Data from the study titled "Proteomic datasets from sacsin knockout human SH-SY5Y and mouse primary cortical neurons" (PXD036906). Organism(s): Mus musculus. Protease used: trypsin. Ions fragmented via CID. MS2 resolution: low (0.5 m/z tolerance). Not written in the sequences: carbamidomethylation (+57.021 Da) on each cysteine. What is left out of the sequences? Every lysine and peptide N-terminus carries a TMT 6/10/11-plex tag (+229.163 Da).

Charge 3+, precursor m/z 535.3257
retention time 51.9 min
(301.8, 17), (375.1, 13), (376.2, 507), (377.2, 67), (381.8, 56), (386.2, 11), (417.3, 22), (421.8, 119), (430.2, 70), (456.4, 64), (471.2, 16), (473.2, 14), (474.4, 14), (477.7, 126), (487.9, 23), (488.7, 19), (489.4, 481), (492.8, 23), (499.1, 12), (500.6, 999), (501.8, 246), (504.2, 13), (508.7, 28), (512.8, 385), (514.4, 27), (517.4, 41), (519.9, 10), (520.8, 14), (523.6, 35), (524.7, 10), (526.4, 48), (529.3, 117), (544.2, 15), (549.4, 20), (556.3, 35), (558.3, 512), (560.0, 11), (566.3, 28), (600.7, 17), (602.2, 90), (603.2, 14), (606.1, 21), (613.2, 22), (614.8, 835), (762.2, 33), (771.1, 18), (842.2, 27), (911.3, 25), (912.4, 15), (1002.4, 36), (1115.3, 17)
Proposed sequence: QVVTNACLIK 0.99
Calculated monoisotopic mass: 1602.9533 Da
Intensity explained: 54%
Bond coverage: 6 of 9
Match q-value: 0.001
Species: Mus musculus
Measured neutral mass: 1602.955 Da
Order not fixed by the main ion series: Q1-V3, T4-N5
Explained peaks:
614.8	b9^2
558.3	b8^2
376.2	y1
489.4	y2
421.8	b6^2
529.3	precursor-H2O^3
602.2	y3
381.8	y4^2
1002.4	b7
556.3	b3
762.2	y4
842.2	b6
492.8	b7-H2O^2
417.3	y5^2
549.4	b8-H2O^2
603.2	y3 iso1